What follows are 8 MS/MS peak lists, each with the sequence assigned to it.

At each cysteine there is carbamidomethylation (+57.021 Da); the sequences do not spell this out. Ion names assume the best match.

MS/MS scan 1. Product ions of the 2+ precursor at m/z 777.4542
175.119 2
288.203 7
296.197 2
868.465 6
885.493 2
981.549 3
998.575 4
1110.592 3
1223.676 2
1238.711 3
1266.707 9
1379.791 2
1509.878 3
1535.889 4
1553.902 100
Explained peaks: 175.119 y1 | 288.203 y2 | 296.197 b3-H2O | 868.465 y7-NH3 | 885.493 y7 | 981.549 y8-NH3 | 998.575 y8 | 1110.592 y9-NH3 | 1223.676 y10-NH3 | 1238.711 a11 | 1266.707 b11 | 1379.791 b12 | 1553.902 parent
Possible identities:
1. VTLLELPNRTEIR	0.90
Theoretical neutral mass: 1552.8937 Da

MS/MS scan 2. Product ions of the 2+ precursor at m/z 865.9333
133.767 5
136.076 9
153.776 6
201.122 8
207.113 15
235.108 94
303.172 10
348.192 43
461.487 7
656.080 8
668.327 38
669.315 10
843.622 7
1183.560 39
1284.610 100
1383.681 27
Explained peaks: 136.076 Y immonium | 201.122 y2-NH3 | 207.113 a2 | 235.108 b2 | 348.192 b3 | 668.327 y6 | 1183.560 y12 | 1284.610 y13 | 1383.681 y14
Possible identities:
1. YALVTGSNSGIGYETAK	0.90
Theoretical neutral mass: 1729.8523 Da

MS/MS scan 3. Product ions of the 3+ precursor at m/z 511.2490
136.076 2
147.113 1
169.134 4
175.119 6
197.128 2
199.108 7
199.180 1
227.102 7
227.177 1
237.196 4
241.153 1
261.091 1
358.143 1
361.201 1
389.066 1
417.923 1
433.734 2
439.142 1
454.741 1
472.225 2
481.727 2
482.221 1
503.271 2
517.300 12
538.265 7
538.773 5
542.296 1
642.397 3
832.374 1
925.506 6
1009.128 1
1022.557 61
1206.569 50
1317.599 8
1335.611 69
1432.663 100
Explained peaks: 169.134 a2 | 175.119 y1 | 197.128 b2 | 199.108 PE-CO internal | 227.102 PE internal | 261.091 EM internal | 358.143 PEM internal | 481.727 y7++ | 517.300 y3 | 538.265 y8++ | 1206.569 y9 | 1317.599 y10-H2O | 1335.611 y10 | 1432.663 y11
Possible identities:
1. VPEMLNSEDWRR	0.99
Theoretical neutral mass: 1530.7249 Da

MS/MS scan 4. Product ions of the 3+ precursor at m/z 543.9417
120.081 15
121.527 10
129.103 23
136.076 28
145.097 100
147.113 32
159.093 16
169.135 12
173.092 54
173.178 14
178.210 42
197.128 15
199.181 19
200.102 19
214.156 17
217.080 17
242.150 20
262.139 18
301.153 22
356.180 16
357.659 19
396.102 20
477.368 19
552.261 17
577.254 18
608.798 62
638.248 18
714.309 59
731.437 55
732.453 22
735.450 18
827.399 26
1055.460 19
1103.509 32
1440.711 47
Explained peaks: 120.081 F immonium | 129.103 y1-H2O | 145.097 a2 | 147.113 y1 | 173.092 b2 | 214.156 QL-CO internal | 242.150 QL internal | 262.139 y2 | 301.153 b3 | 357.659 y6++ | 552.261 y9++ | 577.254 y5 | 608.798 y10++ | 714.309 y6 | 827.399 y7 | 1103.509 y9 | 1440.711 y12-NH3
Possible identities:
1. TAQLIEFLHADEDK	0.99
Theoretical neutral mass: 1628.8046 Da

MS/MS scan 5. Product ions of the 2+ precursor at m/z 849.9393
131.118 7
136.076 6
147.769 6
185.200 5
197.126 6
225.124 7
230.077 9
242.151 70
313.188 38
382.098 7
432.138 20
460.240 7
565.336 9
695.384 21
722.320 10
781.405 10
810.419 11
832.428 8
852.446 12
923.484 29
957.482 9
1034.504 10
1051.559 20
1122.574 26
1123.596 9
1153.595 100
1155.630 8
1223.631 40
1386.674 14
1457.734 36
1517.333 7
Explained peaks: 136.076 Y immonium | 225.124 b2-NH3 | 242.151 b2 | 313.188 b3 | 565.336 y5 | 781.405 y7 | 852.446 y8 | 923.484 y9 | 1034.504 y10-NH3 | 1051.559 y10 | 1122.574 y11 | 1223.631 y12 | 1386.674 y13 | 1457.734 y14
Possible identities:
1. LQAYTAQAASEFSAIK	0.99
Theoretical neutral mass: 1697.8625 Da

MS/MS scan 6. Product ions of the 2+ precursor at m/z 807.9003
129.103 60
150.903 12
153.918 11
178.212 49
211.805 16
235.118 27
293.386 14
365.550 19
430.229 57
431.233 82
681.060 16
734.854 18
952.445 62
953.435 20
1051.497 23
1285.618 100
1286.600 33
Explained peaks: 129.103 y1-H2O | 734.854 b14++ | 952.445 y9 | 1051.497 y10 | 1285.618 y12
Possible identities:
1. NSKPHVSVMTSQGDK	0.90
Theoretical neutral mass: 1613.7832 Da

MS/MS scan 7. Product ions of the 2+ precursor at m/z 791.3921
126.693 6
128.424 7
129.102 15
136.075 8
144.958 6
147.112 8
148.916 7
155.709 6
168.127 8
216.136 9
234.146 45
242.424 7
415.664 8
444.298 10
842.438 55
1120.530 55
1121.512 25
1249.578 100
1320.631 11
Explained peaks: 129.102 y1-H2O | 136.075 Y immonium | 147.112 y1 | 216.136 y2-H2O | 234.146 y2 | 842.438 b8 | 1120.530 b10 | 1249.578 b11 | 1320.631 y12-H2O
Possible identities:
1. SRLVGDVDYDEVSK	0.90
Theoretical neutral mass: 1580.7682 Da

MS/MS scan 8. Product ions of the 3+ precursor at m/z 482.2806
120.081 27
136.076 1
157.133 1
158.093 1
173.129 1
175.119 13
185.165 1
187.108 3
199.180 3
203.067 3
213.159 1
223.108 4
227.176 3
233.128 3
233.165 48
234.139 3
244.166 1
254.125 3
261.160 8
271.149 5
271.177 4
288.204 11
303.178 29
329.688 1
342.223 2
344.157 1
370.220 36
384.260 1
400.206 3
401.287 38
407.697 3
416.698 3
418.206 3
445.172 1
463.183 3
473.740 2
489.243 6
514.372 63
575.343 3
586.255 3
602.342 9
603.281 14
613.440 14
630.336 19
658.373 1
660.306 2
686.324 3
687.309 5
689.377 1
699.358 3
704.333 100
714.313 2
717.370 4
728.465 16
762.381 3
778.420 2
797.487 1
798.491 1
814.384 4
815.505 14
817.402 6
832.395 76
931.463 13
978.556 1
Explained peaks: 136.076 Y immonium | 158.093 y1-NH3 | 175.119 y1 | 185.165 VI-CO internal | 199.180 II-CO internal | 203.067 SD internal | 213.159 VI internal | 227.176 II internal | 234.139 b4++ | 254.125 b2-NH3 | 271.149 b2 | 271.177 y2-NH3 | 288.204 y2 | 342.223 a3 | 370.220 b3 | 384.260 y3-NH3 | 401.287 y3 | 407.697 b7-H2O++ | 416.698 b7++ | 463.183 PYSD internal | 514.372 y4 | 602.342 a5 | 613.440 y5 | 630.336 b5 | 689.377 a6 | 699.358 b6-H2O | 717.370 b6 | 728.465 y6 | 797.487 y7-H2O | 814.384 b7-H2O | 815.505 y7 | 832.395 b7 | 931.463 b8 | 978.556 y8
Possible identities:
1. NRVPYSDVIILR	0.99
Theoretical neutral mass: 1443.8198 Da

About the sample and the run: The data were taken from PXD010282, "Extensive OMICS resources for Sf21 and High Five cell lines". Species in the dataset: Spodoptera frugiperda and Trichoplusia ni. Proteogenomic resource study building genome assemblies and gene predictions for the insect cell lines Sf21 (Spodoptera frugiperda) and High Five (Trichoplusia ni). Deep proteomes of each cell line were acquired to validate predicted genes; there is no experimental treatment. Proteolysis: trypsin. Charge deconvolution was applied to those fragments whose charge was readable.